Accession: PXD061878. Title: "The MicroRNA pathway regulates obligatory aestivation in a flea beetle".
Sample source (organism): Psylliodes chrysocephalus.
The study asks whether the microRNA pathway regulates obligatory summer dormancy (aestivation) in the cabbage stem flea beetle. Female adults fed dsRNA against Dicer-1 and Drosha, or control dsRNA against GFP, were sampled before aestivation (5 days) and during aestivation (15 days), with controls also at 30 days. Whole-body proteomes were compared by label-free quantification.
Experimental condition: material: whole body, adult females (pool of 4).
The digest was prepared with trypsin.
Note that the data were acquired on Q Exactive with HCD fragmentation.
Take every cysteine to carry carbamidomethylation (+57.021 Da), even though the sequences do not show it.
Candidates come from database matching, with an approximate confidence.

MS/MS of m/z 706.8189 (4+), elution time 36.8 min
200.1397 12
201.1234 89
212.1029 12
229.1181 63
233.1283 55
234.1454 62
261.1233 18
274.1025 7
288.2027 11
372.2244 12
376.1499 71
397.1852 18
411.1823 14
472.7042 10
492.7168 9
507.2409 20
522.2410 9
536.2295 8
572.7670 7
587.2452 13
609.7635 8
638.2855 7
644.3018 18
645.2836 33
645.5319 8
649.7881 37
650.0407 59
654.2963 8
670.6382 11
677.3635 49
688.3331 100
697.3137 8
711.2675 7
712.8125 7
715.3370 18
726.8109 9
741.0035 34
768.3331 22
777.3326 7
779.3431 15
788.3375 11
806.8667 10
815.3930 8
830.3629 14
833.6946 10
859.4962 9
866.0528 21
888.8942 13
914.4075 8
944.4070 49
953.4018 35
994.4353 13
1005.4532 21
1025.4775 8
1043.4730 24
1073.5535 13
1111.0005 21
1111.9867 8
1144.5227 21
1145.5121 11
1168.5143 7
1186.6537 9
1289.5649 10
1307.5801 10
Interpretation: VEPYDPNPHYSFAYTVNDAHTGDSK (confident, 99%)
PTMs: none
Chemical formula: C126H174N32O43
Calculated mass: 2823.2413 Da
Error: +1.9 ppm
Intensity explained: 64%
Backbone bonds with an ion: 16 of 24
From protein: Uncharacterized protein (PSYICH_LOCUS12783, A0A9P0D669)
Residues: 63-87
Taxon: Psylliodes chrysocephalus
Peaks accounted for:
ion	m/z
a2	201.1234
int PN	212.1029
b2	229.1181
int PY-CO	233.1283
y2	234.1454
int PY	261.1233
int TGD	274.1025
int PYD	376.1499
y9^2+	472.7042
y5	507.2409
y10^2+	522.2410
y11^2+	572.7670
int PYDPN	587.2452
y17^3+	638.2855
y6	644.3018
y23^4+	649.7881
y23^4+ iso1	650.0407
y12^2+	654.2963
y18^3+	670.6382
y7	715.3370
y20^3+	741.0035
y21^3+	779.3431
y15^2+	806.8667
y8	830.3629
y22^3+	833.6946
y23^3+	866.0528
y9	944.4070
y18^2+	1005.4532
y10	1043.4730
y20^2+	1111.0005
y11	1144.5227
y21^2+	1168.5143
y12-H2O	1289.5649
y12	1307.5801